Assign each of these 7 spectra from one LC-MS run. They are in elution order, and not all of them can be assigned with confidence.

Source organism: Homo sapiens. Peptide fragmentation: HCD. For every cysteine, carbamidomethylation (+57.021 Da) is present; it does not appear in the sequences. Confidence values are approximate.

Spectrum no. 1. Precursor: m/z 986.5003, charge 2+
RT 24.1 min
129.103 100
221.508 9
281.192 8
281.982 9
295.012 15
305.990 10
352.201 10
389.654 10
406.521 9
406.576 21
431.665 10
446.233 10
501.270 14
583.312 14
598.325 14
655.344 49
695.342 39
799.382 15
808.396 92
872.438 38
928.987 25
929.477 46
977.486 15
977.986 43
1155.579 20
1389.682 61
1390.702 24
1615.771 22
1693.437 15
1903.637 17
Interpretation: DLKPEPHSQGVEGPPQEK
Reliability: fairly high
Cleavages seen: 8 of 17
Protein's organism: Homo sapiens
Residues whose order the peaks leave open: P4-E5, P6-H7, S8-E12, P15-K18
Labelled peaks:
129.103 100 [y1-H2O]
221.508 9 [?]
281.192 8 [?]
281.982 9 [?]
295.012 15 [?]
305.990 10 [?]
352.201 10 [?]
389.654 10 [?]
406.521 9 [?]
406.576 21 [?]
431.665 10 [?]
446.233 10 [?]
501.270 14 [y4]
583.312 14 [b5]
598.325 14 [y5]
655.344 49 [y6]
695.342 39 [y13²⁺]
799.382 15 [y15-H2O²⁺]
808.396 92 [y15²⁺]
872.438 38 [y16²⁺]
928.987 25 [y17²⁺]
929.477 46 [?]
977.486 15 [p-H2O²⁺]
977.986 43 [p-NH3²⁺]
1155.579 20 [y11]
1389.682 61 [y13]
1390.702 24 [?]
1615.771 22 [y15]
1693.437 15 [?]
1903.637 17 [?]

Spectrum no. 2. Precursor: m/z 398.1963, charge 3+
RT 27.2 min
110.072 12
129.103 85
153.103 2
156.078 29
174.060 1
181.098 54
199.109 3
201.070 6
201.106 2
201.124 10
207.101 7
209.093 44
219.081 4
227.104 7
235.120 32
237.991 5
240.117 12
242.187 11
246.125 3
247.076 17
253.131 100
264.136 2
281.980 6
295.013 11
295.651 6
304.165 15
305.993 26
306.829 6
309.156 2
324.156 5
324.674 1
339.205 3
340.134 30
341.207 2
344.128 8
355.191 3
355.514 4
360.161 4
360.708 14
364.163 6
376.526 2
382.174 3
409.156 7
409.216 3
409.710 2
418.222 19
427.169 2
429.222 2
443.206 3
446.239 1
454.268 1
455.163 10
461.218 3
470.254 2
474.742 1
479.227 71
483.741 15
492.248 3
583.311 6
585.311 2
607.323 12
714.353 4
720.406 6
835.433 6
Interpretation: EPMDLKPEPH
Reliability: high
Cleavages seen: 8 of 9
Protein's organism: Homo sapiens
Residues whose order the peaks leave open: E1-P2
Labelled peaks:
110.072 12 [imm. H]
129.103 85 [?]
153.103 2 [?]
156.078 29 [y1]
174.060 1 [?]
181.098 54 [?]
199.109 3 [a2]
201.070 6 [?]
201.106 2 [?]
201.124 10 [?]
207.101 7 [?]
209.093 44 [b2-H2O]
219.081 4 [int MD-CO]
227.104 7 [b2]
235.120 32 [y2-H2O]
237.991 5 [?]
240.117 12 [y4²⁺]
242.187 11 [int LK]
246.125 3 [?]
247.076 17 [int MD]
253.131 100 [y2]
264.136 2 [?]
281.980 6 [?]
295.013 11 [?]
295.651 6 [y5-NH3²⁺]
304.165 15 [y5²⁺]
305.993 26 [?]
306.829 6 [?]
309.156 2 [?]
324.156 5 [int PEP]
324.674 1 [?]
339.205 3 [?]
340.134 30 [b3-H2O]
341.207 2 [?]
344.128 8 [int PMD]
355.191 3 [?]
355.514 4 [?]
360.161 4 [int MDL]
360.708 14 [y6²⁺]
364.163 6 [y3-H2O]
376.526 2 [?]
382.174 3 [y3]
409.156 7 [?]
409.216 3 [y7-H2O²⁺]
409.710 2 [y7-NH3²⁺]
418.222 19 [y7²⁺]
427.169 2 [?]
429.222 2 [?]
443.206 3 [?]
446.239 1 [?]
454.268 1 [int DLKP]
455.163 10 [b4-H2O]
461.218 3 [y4-H2O]
470.254 2 [?]
474.742 1 [?]
479.227 71 [y4]
483.741 15 [y8²⁺]
492.248 3 [?]
583.311 6 [?]
585.311 2 [int PMDLK]
607.323 12 [y5]
714.353 4 [b6]
720.406 6 [y6]
835.433 6 [y7]

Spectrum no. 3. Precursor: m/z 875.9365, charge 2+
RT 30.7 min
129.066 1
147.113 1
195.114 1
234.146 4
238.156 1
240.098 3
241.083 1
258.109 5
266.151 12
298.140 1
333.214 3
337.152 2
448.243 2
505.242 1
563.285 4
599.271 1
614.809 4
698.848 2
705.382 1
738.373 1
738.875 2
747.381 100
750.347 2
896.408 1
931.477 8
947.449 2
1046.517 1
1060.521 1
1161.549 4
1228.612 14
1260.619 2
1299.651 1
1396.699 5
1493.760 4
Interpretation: Q(deam)QPPAPAEPESAVDVSK
Reliability: low
Could also be: QQ(deam)PPAPAEPESAVDVSK, low
The peaks do not settle the modification site.
Protein's organism: Homo sapiens
Labelled peaks (first sequence):
129.066 1 [?]
147.113 1 [y1]
195.114 1 [int PP]
234.146 4 [y2]
238.156 1 [?]
240.098 3 [b2-H2O]
241.083 1 [b2-NH3]
258.109 5 [b2]
266.151 12 [int PPA]
298.140 1 [int PAE]
333.214 3 [y3]
337.152 2 [b3-H2O]
448.243 2 [y4]
505.242 1 [b5-H2O]
563.285 4 [int PPAPAE]
599.271 1 [int PESAVD]
614.809 4 [y12²⁺]
698.848 2 [y14²⁺]
705.382 1 [y7]
738.373 1 [y15-H2O²⁺]
738.875 2 [y15-NH3²⁺]
747.381 100 [y15²⁺]
750.347 2 [?]
896.408 1 [?]
931.477 8 [y9]
947.449 2 [?]
1046.517 1 [?]
1060.521 1 [y10]
1161.549 4 [?]
1228.612 14 [y12]
1260.619 2 [?]
1299.651 1 [y13]
1396.699 5 [y14]
1493.760 4 [y15]

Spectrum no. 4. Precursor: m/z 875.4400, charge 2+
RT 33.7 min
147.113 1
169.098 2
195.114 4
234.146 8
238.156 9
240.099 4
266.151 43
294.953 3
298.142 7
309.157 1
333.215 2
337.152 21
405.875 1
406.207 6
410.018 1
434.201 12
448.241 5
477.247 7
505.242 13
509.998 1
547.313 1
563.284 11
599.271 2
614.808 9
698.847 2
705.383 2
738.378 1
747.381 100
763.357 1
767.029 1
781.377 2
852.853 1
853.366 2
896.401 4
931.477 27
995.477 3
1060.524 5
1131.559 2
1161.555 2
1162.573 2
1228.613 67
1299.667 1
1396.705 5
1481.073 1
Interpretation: QQPPAPAEPESAVDVSK
Reliability: high
Cleavages seen: 12 of 16
Protein's organism: Homo sapiens
Residues whose order the peaks leave open: P4-A5, P9-E10, S11-A12
Labelled peaks:
147.113 1 [y1]
169.098 2 [int PA]
195.114 4 [int PP]
234.146 8 [y2]
238.156 9 [?]
240.099 4 [b2-NH3]
266.151 43 [int PPA]
294.953 3 [?]
298.142 7 [int PAE]
309.157 1 [?]
333.215 2 [y3]
337.152 21 [b3-NH3]
405.875 1 [?]
406.207 6 [?]
410.018 1 [?]
434.201 12 [b4-NH3]
448.241 5 [y4]
477.247 7 [?]
505.242 13 [b5-NH3]
509.998 1 [?]
547.313 1 [y5]
563.284 11 [int PPAPAE]
599.271 2 [int PESAVD]
614.808 9 [y12²⁺]
698.847 2 [y14²⁺]
705.383 2 [y7]
738.378 1 [y15-H2O²⁺]
747.381 100 [y15²⁺]
763.357 1 [?]
767.029 1 [?]
781.377 2 [?]
852.853 1 [?]
853.366 2 [?]
896.401 4 [?]
931.477 27 [y9]
995.477 3 [?]
1060.524 5 [y10]
1131.559 2 [y11]
1161.555 2 [?]
1162.573 2 [?]
1228.613 67 [y12]
1299.667 1 [?]
1396.705 5 [y14]
1481.073 1 [?]

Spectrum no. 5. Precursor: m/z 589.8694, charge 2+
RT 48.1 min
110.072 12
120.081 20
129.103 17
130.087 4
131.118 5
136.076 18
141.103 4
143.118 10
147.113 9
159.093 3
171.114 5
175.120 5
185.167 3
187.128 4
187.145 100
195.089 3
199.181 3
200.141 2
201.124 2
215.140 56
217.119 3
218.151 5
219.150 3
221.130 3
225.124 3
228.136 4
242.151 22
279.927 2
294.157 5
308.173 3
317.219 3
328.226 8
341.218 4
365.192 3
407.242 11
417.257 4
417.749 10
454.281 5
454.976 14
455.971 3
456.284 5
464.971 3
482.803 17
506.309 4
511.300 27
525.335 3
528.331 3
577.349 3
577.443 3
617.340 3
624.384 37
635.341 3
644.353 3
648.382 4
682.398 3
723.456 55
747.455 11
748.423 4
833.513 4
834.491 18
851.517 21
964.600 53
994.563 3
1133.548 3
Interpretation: TILQVLGHVAK
Reliability: high
Cleavages seen: 9 of 10
Protein's organism: Homo sapiens
Residues whose order the peaks leave open: T1-I2
Labelled peaks:
110.072 12 [imm. H]
120.081 20 [?]
129.103 17 [y1-H2O]
130.087 4 [y1-NH3]
131.118 5 [?]
136.076 18 [?]
141.103 4 [?]
143.118 10 [int LG-CO]
147.113 9 [y1]
159.093 3 [?]
171.114 5 [int LG]
175.120 5 [?]
185.167 3 [?]
187.128 4 [?]
187.145 100 [a2]
195.089 3 [int GH]
199.181 3 [?]
200.141 2 [y2-H2O]
201.124 2 [y2-NH3]
215.140 56 [b2]
217.119 3 [?]
218.151 5 [y2]
219.150 3 [?]
221.130 3 [?]
225.124 3 [?]
228.136 4 [int QV]
242.151 22 [int LQ]
279.927 2 [?]
294.157 5 [int GHV]
308.173 3 [int LGH]
317.219 3 [y3]
328.226 8 [b3]
341.218 4 [int LQV]
365.192 3 [?]
407.242 11 [int VLGH]
417.257 4 [?]
417.749 10 [y8-NH3²⁺]
454.281 5 [y4]
454.976 14 [?]
455.971 3 [?]
456.284 5 [b4]
464.971 3 [?]
482.803 17 [y9²⁺]
506.309 4 [?]
511.300 27 [y5]
525.335 3 [?]
528.331 3 [?]
577.349 3 [?]
577.443 3 [?]
617.340 3 [?]
624.384 37 [y6]
635.341 3 [?]
644.353 3 [?]
648.382 4 [?]
682.398 3 [?]
723.456 55 [y7]
747.455 11 [?]
748.423 4 [?]
833.513 4 [?]
834.491 18 [y8-NH3]
851.517 21 [y8]
964.600 53 [y9]
994.563 3 [?]
1133.548 3 [?]

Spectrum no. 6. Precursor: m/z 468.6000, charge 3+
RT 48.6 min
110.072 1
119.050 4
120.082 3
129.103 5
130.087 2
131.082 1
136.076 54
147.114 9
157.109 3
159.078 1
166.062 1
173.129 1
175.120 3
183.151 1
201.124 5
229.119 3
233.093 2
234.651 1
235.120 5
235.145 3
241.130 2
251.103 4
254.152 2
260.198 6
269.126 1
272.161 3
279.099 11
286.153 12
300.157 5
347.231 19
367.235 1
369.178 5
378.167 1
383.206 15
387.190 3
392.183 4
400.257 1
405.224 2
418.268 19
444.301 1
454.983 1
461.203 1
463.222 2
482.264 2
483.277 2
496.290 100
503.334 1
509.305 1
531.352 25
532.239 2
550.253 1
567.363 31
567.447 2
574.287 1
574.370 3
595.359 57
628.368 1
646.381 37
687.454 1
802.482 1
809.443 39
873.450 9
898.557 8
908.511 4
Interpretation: REPLVYDLASLK
Reliability: fairly high
Cleavages seen: 10 of 11
Protein's organism: Homo sapiens
Residues whose order the peaks leave open: R1-E2
Labelled peaks:
110.072 1 [?]
119.050 4 [?]
120.082 3 [?]
129.103 5 [y1-H2O]
130.087 2 [y1-NH3]
131.082 1 [int AS-CO]
136.076 54 [imm. Y]
147.114 9 [y1]
157.109 3 [?]
159.078 1 [int AS]
166.062 1 [?]
173.129 1 [?]
175.120 3 [?]
183.151 1 [?]
201.124 5 [y4-NH3²⁺]
229.119 3 [int DL]
233.093 2 [?]
234.651 1 [?]
235.120 5 [?]
235.145 3 [?]
241.130 2 [?]
251.103 4 [int YD-CO]
254.152 2 [int LAS-H2O]
260.198 6 [y2]
269.126 1 [b2-NH3]
272.161 3 [int LAS]
279.099 11 [int YD]
286.153 12 [b2]
300.157 5 [int DLA]
347.231 19 [y3]
367.235 1 [?]
369.178 5 [?]
378.167 1 [int VYD]
383.206 15 [b3]
387.190 3 [int DLAS]
392.183 4 [int YDL]
400.257 1 [y4-H2O]
405.224 2 [y7²⁺]
418.268 19 [y4]
444.301 1 [?]
454.983 1 [?]
461.203 1 [?]
463.222 2 [int YDLA]
482.264 2 [?]
483.277 2 [?]
496.290 100 [b4]
503.334 1 [?]
509.305 1 [?]
531.352 25 [y5]
532.239 2 [?]
550.253 1 [?]
567.363 31 [a5]
567.447 2 [?]
574.287 1 [?]
574.370 3 [?]
595.359 57 [b5]
628.368 1 [y6-H2O]
646.381 37 [y6]
687.454 1 [?]
802.482 1 [?]
809.443 39 [y7]
873.450 9 [b7]
898.557 8 [?]
908.511 4 [y8]

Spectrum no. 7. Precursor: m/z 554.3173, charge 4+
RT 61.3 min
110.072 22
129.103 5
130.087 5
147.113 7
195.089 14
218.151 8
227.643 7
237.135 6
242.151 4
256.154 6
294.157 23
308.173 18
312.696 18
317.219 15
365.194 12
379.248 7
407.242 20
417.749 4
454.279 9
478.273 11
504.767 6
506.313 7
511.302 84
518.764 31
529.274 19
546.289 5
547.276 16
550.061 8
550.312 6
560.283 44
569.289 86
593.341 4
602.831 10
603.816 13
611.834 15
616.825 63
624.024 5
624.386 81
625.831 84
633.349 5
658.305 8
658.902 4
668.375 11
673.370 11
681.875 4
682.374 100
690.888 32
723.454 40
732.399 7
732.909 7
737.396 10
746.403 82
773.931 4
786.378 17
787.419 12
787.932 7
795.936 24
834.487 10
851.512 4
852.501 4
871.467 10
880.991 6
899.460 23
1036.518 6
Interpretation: RGLSDEQIHTILQVLGHVAK
Reliability: high
Cleavages seen: 14 of 19
Protein's organism: Homo sapiens
Residues whose order the peaks leave open: R1-D5, E6-Q7
Labelled peaks:
110.072 22 [imm. H]
129.103 5 [y1-H2O]
130.087 5 [y1-NH3]
147.113 7 [y1]
195.089 14 [int GH]
218.151 8 [y2]
227.643 7 [y4²⁺]
237.135 6 [int HV]
242.151 4 [int QI]
256.154 6 [y5²⁺]
294.157 23 [int GHV]
308.173 18 [int LGH]
312.696 18 [y6²⁺]
317.219 15 [y3]
365.194 12 [int GHVA]
379.248 7 [?]
407.242 20 [int VLGH]
417.749 4 [y8-NH3²⁺]
454.279 9 [y4]
478.273 11 [?]
504.767 6 [?]
506.313 7 [?]
511.302 84 [y5]
518.764 31 [b9²⁺]
529.274 19 [b5]
546.289 5 [?]
547.276 16 [?]
550.061 8 [p-NH3⁴⁺]
550.312 6 [p-NH3⁴⁺+i]
560.283 44 [b10-H2O²⁺]
569.289 86 [b10²⁺]
593.341 4 [?]
602.831 10 [?]
603.816 13 [?]
611.834 15 [?]
616.825 63 [b11-H2O²⁺]
624.024 5 [?]
624.386 81 [y6]
625.831 84 [b11²⁺]
633.349 5 [b17³⁺]
658.305 8 [?]
658.902 4 [?]
668.375 11 [?]
673.370 11 [b12-H2O²⁺]
681.875 4 [?]
682.374 100 [b12²⁺]
690.888 32 [?]
723.454 40 [y7]
732.399 7 [?]
732.909 7 [?]
737.396 10 [b13-H2O²⁺]
746.403 82 [b13²⁺]
773.931 4 [?]
786.378 17 [b7]
787.419 12 [b14-NH3²⁺]
787.932 7 [?]
795.936 24 [b14²⁺]
834.487 10 [y8-NH3]
851.512 4 [y8]
852.501 4 [?]
871.467 10 [a8]
880.991 6 [b16²⁺]
899.460 23 [b8]
1036.518 6 [b9]